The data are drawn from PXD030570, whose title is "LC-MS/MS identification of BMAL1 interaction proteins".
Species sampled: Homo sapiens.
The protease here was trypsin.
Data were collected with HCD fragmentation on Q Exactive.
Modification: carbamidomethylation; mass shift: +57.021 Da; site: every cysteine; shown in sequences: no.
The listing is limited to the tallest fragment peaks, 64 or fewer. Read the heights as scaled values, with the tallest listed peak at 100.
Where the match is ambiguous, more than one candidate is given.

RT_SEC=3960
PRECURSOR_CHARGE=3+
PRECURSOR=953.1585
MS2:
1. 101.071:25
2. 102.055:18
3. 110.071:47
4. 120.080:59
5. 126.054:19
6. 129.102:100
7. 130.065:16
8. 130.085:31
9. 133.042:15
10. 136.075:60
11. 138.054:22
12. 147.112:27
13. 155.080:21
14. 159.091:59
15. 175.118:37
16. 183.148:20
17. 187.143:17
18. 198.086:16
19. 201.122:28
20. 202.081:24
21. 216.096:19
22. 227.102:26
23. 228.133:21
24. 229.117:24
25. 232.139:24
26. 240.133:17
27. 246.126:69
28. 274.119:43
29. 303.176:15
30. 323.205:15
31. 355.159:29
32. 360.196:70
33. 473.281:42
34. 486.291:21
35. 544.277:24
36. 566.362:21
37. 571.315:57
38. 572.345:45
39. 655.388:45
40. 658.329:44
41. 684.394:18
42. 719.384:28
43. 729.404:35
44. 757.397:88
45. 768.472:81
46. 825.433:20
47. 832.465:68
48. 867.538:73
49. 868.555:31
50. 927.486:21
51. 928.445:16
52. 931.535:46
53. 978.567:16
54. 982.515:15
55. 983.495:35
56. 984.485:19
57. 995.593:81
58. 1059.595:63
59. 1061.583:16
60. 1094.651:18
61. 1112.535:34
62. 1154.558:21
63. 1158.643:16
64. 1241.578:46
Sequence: CLLDRVPEEEKDTNVQVLM[+15.9949]VLGAGR
Estimated confidence: near certain
Mods: oxidation on M19; Formula: C120H205N35O41S2; Calculated monoisotopic mass: 2856.4474 Da; Matched intensity: 55%; Cleavages seen: 16 of 24; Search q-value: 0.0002; Source protein: Protein arginine N-methyltransferase 5 (PRMT5, O14744); Residues the ladder does not order: C1-L2, L3-R5, P7-E8, K11-V15
Fragment annotation:
- 175.118: y(1) +R
- 232.139: y(2) +G
- 303.176: y(3) +A
- 360.196: y(4) +G
- 473.281: y(5) +L
- 572.345: y(6) +V
- 719.384: y(7) +M[+15.9949]
- 832.465: y(8) +L
- 931.535: y(9) +V
- 1059.595: y(10) +Q
- 274.119: b(2) +CL
- 658.329: b(5) +LDR
- 757.397: b(6) +V
- 983.495: b(8) +PE
- 1112.535: b(9) +E
- 1241.578: b(10) +E
- 655.388: y(7)-CH4SO
- 768.472: y(8)-CH4SO
- 867.538: y(9)-CH4SO
- 995.593: y(10)-CH4SO
- 571.315: y(11)-NH3(2+)
- 133.042: a(1)
- 246.126: a(2)
- 729.404: a(6)
- 101.071: immonium Q
- 102.055: immonium E